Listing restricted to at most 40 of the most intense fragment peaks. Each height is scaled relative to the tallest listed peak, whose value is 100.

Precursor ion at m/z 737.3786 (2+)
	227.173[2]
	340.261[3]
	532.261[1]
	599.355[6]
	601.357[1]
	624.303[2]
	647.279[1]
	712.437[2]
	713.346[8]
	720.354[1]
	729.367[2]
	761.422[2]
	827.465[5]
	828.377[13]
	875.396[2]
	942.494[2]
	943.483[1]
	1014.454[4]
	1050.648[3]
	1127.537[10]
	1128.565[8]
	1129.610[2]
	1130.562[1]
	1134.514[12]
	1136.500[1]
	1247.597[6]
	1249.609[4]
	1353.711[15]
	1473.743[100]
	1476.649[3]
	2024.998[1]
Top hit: K[hydroxyisobutyryl]MWDDLPEVVR
Estimated probability: 40%
Neutral mass: 1472.743 Da
Peaks accounted for:
m/z 532.26: b3
m/z 599.36: y5
m/z 647.28: b4
m/z 712.44: y6
m/z 827.47: y7
m/z 875.40: b6
m/z 942.49: y8
m/z 1128.57: y9
m/z 1473.74: prec

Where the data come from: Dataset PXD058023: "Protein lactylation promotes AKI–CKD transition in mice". The sample material stems from Mus musculus. Conditions of this sample: material: kidney. The protein sample was treated with trypsin for digestion. Source instrument: timsTOF Pro. Processing: isotope clusters collapsed and converted to charge 1; other peaks left as measured.